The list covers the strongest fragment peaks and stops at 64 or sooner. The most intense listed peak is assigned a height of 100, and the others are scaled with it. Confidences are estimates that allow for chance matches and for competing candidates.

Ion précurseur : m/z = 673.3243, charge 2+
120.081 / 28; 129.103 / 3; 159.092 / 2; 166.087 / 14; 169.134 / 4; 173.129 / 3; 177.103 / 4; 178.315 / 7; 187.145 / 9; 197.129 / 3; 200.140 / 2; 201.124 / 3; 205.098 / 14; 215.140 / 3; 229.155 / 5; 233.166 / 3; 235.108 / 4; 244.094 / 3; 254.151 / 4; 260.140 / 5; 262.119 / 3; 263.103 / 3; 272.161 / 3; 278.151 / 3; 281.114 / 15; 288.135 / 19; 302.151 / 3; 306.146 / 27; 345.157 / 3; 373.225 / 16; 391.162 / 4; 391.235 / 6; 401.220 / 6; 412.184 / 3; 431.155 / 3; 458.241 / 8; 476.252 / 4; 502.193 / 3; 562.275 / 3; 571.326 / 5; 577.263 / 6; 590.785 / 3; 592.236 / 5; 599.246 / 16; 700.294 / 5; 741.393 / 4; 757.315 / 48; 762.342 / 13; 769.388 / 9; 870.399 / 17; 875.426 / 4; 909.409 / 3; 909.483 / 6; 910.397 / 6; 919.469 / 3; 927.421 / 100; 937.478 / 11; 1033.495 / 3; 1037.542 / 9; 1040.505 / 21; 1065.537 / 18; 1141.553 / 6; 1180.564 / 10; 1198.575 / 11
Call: unknown
Measured neutral mass: 1344.634 Da

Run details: The sample material stems from Homo sapiens. Conditions of this sample: method: Orbitrap Fusion Lumos, chymotrypsin digest, EThcD. The enzyme used for digestion was chymotrypsin. Fragmentation was done with HCD.